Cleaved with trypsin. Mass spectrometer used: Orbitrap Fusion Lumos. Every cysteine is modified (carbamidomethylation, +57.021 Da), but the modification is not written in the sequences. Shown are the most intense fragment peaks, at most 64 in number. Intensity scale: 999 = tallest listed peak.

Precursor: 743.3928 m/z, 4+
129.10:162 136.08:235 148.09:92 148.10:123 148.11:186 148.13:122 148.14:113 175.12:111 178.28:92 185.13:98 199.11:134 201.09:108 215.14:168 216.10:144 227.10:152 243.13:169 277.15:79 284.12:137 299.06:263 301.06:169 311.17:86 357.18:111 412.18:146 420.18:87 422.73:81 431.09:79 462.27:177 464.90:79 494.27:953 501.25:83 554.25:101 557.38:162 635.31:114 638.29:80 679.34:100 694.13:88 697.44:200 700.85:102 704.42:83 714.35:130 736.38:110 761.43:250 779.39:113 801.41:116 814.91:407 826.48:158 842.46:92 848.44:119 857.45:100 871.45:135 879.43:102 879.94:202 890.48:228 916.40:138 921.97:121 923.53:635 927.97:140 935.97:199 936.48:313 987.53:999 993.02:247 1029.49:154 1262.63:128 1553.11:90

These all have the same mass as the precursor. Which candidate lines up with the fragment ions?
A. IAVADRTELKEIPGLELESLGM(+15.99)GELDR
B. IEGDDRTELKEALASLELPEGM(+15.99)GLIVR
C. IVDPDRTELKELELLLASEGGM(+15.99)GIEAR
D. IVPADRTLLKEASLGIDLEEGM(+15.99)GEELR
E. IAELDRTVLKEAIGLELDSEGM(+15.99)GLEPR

Candidate B.

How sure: confident
Annotated peaks: 175.12 [y1+], 215.14 [a2+], 243.13 [b2+], 284.12 [int(PEG)], 462.27 [y9-CH4SO++], 494.27 [y9++], 557.38 [y5+], 679.34 [b12++], 697.44 [y7-CH4SO+], 704.42 [y6+], 761.43 [y7+], 814.91 [b15++], 826.48 [y8-CH4SO+], 871.45 [b16++], 890.48 [y8+], 916.40 [b8+], 923.53 [y9-CH4SO+], 935.97 [b17++], 936.48 [b17++ isotope], 987.53 [y9+], 1029.49 [b9+]